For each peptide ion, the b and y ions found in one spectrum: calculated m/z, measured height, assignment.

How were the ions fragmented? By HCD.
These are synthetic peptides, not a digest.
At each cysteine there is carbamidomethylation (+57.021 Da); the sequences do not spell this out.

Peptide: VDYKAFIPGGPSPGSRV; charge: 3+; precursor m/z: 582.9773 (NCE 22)
215.103[2%] "b2";
258.150[7%] "y5(2+)";
301.666[1%] "y6(2+)";
350.193[24%] "y7(2+)";
361.219[1%] "y3";
362.687[1%] "b6(2+)";
378.704[6%] "y8(2+)";
407.214[1%] "y9(2+)";
418.241[2%] "y4";
419.229[1%] "b7(2+)";
455.741[100%] "y10(2+)";
467.755[1%] "b8(2+)";
496.266[2%] "b9(2+)";
506.261[1%] "b4";
512.283[3%] "y11(2+)";
515.294[25%] "y5";
524.777[4%] "b10(2+)";
573.303[1%] "b11(2+)";
577.298[9%] "b5";
585.817[1%] "y12(2+)";
602.326[4%] "y6";
616.819[3%] "b12(2+)";
621.336[1%] "y13(2+)";
685.383[1%] "y14(2+)";
699.378[10%] "y7";
724.366[5%] "b6";
756.400[2%] "y8";
766.915[3%] "y15(2+)";
813.421[6%] "y9";
815.423[1%] "b16(2+)";
824.428[2%] "y16(2+)";
837.451[31%] "b7";
910.474[5%] "y10";
991.525[3%] "b9";
1048.546[7%] "b10";
1232.631[1%] "b12"

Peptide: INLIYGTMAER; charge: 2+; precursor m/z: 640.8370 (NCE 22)
175.119[2%] "y1";
228.134[39%] "b2";
304.162[2%] "y2";
341.218[62%] "b3";
375.199[3%] "y3";
414.189[1%] "y7(2+)";
454.302[23%] "b4";
470.731[1%] "y8(2+)";
506.239[3%] "y4";
527.273[5%] "y9(2+)";
584.295[2%] "y10(2+)";
607.287[5%] "y5";
617.366[8%] "b5";
664.308[38%] "y6";
674.387[1%] "b6";
775.435[1%] "b7";
827.372[100%] "y7";
906.475[1%] "b8";
940.456[33%] "y8";
977.512[1%] "b9";
1053.540[22%] "y9";
1106.555[1%] "b10";
1167.583[4%] "y10"

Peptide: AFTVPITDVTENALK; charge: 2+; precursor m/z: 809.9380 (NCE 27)
147.113[3%] "y1";
219.113[9%] "b2";
320.160[26%] "b3";
419.229[4%] "b4";
600.827[32%] "y11(2+)";
650.361[6%] "y12(2+)";
675.367[3%] "y6";
990.510[13%] "y9";
1200.647[100%] "y11";
1400.763[3%] "y13"

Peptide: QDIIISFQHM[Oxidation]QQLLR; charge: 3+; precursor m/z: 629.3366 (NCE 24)
175.119[8%] "y1";
244.093[19%] "b2";
288.203[3%] "y2";
357.177[17%] "b3";
401.287[2%] "y3";
470.261[4%] "b4";
471.253[4%] "y7(2+)";
535.282[3%] "y8(2+)";
608.816[15%] "y9(2+)";
652.332[89%] "y10(2+)";
657.404[3%] "y5";
708.874[100%] "y11(2+)";
765.417[46%] "y12(2+)";
804.440[5%] "y6";
821.958[25%] "y13(2+)";
879.472[8%] "y14(2+)";
941.499[5%] "y7";
1303.658[1%] "y10"

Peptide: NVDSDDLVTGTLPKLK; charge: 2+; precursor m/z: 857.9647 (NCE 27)
147.113[33%] "y1";
214.119[68%] "b2";
260.197[33%] "y2";
329.146[30%] "b3";
485.345[94%] "y4";
598.429[15%] "y5";
646.231[28%] "b6";
693.896[34%] "y13(2+)";
751.409[55%] "y14(2+)";
756.498[43%] "y7";
759.316[40%] "b7";
800.943[33%] "y15(2+)";
956.614[82%] "y9";
1069.698[39%] "y10";
1184.725[30%] "y11";
1299.752[35%] "y12";
1386.784[38%] "y13";
1501.811[100%] "y14"

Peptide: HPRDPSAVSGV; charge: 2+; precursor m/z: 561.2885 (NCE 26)
118.086[10%] "y1";
175.108[21%] "y2";
235.119[11%] "b2";
262.140[46%] "y3";
345.670[2%] "b6(2+)";
361.208[7%] "y4";
381.188[26%] "b7(2+)";
391.220[1%] "b3";
430.722[100%] "b8(2+)";
432.245[2%] "y5";
474.238[92%] "b9(2+)";
492.759[18%] "y10(2+)";
502.749[53%] "b10(2+)";
506.247[23%] "b4";
616.330[16%] "y7";
690.332[3%] "b6";
731.357[2%] "y8";
761.369[35%] "b7";
860.437[70%] "b8";
887.458[11%] "y9";
947.469[11%] "b9";
984.511[68%] "y10";
1004.491[11%] "b10"